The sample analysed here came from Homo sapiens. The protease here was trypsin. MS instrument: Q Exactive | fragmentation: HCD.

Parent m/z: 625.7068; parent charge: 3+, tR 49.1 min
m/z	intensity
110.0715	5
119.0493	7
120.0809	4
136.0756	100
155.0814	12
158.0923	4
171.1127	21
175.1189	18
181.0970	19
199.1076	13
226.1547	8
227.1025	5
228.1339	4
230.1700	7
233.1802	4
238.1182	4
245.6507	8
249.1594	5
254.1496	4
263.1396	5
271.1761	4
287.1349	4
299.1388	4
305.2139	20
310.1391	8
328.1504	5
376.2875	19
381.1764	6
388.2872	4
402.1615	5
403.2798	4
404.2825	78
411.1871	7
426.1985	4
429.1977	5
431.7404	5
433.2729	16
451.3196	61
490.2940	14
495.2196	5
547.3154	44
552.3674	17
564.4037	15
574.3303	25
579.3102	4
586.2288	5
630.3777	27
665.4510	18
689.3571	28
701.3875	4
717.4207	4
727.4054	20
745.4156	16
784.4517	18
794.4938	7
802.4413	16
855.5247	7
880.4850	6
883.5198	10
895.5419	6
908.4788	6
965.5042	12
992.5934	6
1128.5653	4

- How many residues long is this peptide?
  Number of residues: 12.

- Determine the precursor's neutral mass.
  Result 1874.099 Da; calc: (m/z − 1.00728) × 3.

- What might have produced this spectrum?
  1) [TMTpro]-VPEPGVPTETIK[TMTpro] (99%)

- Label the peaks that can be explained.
  y1 at 451.3196, y2 at 564.4037, y3 at 665.4510, y4 at 794.4938, y5 at 895.5419, y6 at 992.5934, b1 at 404.2825, b3 at 630.3777, b5 at 784.4517, b6 at 883.5198, a1 at 376.2875, a6 at 855.5247, int PGV at 254.1496, int PTE-H2O at 310.1391, int PTE at 328.1504, int PEPG at 381.1764, int PTET at 429.1977, cleaved tag at 305.2139

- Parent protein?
  Cyclin-dependent kinase 6 (CDK6, Q00534), residues 112 to 123.

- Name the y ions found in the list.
  y1, y2, y3, y4, y5 and y6.